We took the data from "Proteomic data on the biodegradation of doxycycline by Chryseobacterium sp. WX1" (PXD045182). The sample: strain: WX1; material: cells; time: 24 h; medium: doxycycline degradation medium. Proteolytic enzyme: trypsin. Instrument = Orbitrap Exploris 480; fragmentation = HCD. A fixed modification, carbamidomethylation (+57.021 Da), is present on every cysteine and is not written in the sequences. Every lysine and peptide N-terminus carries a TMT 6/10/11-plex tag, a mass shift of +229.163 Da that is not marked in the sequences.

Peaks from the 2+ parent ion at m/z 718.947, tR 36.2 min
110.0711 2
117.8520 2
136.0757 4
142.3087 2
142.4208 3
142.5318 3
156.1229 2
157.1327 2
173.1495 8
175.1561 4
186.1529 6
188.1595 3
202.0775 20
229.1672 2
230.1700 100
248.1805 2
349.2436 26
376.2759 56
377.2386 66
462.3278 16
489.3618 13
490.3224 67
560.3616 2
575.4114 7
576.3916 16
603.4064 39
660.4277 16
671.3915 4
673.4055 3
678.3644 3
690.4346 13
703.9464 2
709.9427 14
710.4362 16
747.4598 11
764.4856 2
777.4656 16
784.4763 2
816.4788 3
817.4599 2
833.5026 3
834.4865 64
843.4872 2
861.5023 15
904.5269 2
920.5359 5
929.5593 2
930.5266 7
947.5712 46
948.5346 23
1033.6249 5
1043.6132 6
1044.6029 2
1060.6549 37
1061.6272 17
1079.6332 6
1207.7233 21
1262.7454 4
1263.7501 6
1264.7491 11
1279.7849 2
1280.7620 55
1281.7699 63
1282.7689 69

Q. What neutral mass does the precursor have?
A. M = (m/z − 1.00728) × 2 = 1435.879 Da.

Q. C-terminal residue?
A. K, that is, lysine.

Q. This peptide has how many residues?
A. It has 9 residues.

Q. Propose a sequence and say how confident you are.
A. FLLGSNSIK
Assignment confidence: firm
Could also be: none

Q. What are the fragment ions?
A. 376.2759 = y1 +K, 489.3618 = y2 +I, 576.3916 = y3 +S, 690.4346 = y4 +N, 777.4656 = y5 +S, 834.4865 = y6 +G, 947.5712 = y7 +L, 1060.6549 = y8 +L, 377.2386 = b1 +F, 490.3224 = b2 +L, 603.4064 = b3 +L, 660.4277 = b4 +G, 747.4598 = b5 +S, 861.5023 = b6 +N, 948.5346 = b7 +S, 1061.6272 = b8 +I, 673.4055 = y4-NH3, 816.4788 = y6-H2O, 817.4599 = y6-NH3, 929.5593 = y7-H2O, 843.4872 = b6-H2O, 930.5266 = b7-H2O, 1043.6132 = b8-H2O, 349.2436 = a1, 462.3278 = a2, 575.4114 = a3, 833.5026 = a6, 920.5359 = a7, 1033.6249 = a8, 709.9427 = p-H2O 2+, 710.4362 = p-NH3 2+, 230.1700 = cleaved tag